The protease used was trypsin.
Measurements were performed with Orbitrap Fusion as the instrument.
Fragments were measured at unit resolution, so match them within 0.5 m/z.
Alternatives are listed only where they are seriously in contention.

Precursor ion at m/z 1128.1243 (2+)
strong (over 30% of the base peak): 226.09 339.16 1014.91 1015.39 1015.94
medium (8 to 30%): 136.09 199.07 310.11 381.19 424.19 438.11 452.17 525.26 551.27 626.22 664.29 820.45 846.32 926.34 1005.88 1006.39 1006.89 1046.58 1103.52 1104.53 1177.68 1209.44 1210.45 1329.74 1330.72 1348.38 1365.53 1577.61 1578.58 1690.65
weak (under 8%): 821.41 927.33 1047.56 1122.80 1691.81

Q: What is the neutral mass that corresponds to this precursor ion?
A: 2254.234 Da; that is (m/z − 1.00728) times 2.

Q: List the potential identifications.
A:
* LIPQLIVIRPADGNETSGAYK 99%

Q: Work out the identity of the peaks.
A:
310.11,y2
381.19,y3
438.11,y4
525.26,y5
626.22,y6
926.34,y9
1209.44,y12
1365.53,y13
1577.61,y15
1690.65,y16
846.32,y16^2+
1014.91,y19^2+
452.17,b4
1046.58,b9
1329.74,b12
199.07,a2
424.19,a4
136.09,immonium Y
927.33,y9 iso1
1047.56,b9 iso1
1210.45,y12 iso1
1578.58,y15 iso1
1691.81,y16 iso1

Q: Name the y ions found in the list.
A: y2, y3, y4, y5, y6, y9, y12, y13, y15, y16 and y19.

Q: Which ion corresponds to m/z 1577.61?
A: m/z 1577.61: y15, the last 15 residues (VIRPADGNETSGAYK), charge 1+.

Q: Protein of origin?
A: Transketolase (Tery_0450, Q119B5), residues 490 to 510.

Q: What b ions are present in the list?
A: b4, b9 and b12.